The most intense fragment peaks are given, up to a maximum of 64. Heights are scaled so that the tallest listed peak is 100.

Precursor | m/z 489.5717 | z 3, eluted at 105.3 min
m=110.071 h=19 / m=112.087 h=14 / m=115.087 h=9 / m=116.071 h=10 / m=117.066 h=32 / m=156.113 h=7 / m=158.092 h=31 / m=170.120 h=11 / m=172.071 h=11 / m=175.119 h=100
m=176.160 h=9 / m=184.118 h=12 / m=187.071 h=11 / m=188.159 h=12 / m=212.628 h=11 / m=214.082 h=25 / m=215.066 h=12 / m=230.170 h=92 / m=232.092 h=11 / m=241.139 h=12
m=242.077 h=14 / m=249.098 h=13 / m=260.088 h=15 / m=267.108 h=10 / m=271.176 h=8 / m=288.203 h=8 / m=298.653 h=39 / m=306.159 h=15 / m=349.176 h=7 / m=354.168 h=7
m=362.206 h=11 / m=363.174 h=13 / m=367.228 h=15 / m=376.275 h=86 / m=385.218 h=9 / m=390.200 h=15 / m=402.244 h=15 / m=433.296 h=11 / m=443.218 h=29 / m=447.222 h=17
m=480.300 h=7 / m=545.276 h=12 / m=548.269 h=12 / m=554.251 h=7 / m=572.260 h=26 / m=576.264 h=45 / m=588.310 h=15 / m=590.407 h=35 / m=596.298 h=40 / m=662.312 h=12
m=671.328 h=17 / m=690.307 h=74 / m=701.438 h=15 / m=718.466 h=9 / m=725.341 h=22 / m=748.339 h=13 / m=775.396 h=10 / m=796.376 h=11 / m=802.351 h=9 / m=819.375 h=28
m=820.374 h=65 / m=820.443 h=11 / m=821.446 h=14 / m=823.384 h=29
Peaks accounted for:
y(1)	175.119
y(2)	306.159
y(3)	443.218
y(4)	572.260
y(5)	671.328
b(1)	367.228
b(1)++	184.118
b(2)++	212.628
b(3)++	241.139
b(4)	596.298
b(4)++	298.653
b(5)	725.341
b(5)++	363.174
b(6)	796.376
y(1)-NH3	158.092
y(4)-H2O	554.251
b(5)-H2O++	354.168
immonium H	110.071
immonium R-NH3	112.087
tag ion	230.170
What it could be:
- [TMT6plex]-HGGDEAVEHMR [secure, 99%]
Molecular formula: C57[13C]4H96N19[15N]O20S
Theoretical neutral mass: 1465.6935 Da
Precursor mass error: -0.2 ppm
Share of listed intensity explained: 40%
Cleavages seen: 10 of 10
From protein: PhoD-like phosphatase domain-containing protein (CHLRE_01g045150v5, A0A2K3E7N7)
Protein positions: 486-496
Taxon: Chlamydomonas reinhardtii
Neutral mass: 1465.693 Da
Stretches of unproven order: none

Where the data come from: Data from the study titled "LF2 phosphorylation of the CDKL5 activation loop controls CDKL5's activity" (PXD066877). The biological source of the sample is Chlamydomonas reinhardtii. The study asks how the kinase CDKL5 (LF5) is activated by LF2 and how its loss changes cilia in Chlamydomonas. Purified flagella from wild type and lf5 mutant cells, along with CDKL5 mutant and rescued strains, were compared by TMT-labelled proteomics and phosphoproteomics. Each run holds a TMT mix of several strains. Sample conditions: method: TMT 6-plex, Q Exactive Plus. Proteins were subjected to digestion with trypsin. Dissociation method: HCD.